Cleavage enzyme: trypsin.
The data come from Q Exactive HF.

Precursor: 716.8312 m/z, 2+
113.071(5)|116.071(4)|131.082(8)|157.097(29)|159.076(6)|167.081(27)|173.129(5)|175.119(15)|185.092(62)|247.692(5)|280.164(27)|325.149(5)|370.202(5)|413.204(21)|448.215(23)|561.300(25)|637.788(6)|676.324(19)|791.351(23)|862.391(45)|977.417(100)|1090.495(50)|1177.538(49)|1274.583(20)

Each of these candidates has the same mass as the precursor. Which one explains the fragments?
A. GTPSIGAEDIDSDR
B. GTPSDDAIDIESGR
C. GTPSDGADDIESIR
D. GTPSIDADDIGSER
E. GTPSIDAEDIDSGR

D, i.e. GTPSIDADDIGSER.

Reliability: 99%
Interpreted peaks: 131.08 -> a2, 157.10 -> internal PS-CO, 159.08 -> b2, 167.08 -> internal PS-H2O, 175.12 -> y1, 185.09 -> internal PS, 325.15 -> b4-H2O, 413.20 -> internal PSID, 448.22 -> y4, 561.30 -> y5, 637.79 -> y12++, 676.32 -> y6, 791.35 -> y7, 862.39 -> y8, 977.42 -> y9, 1090.50 -> y10, 1177.54 -> y11, 1274.58 -> y12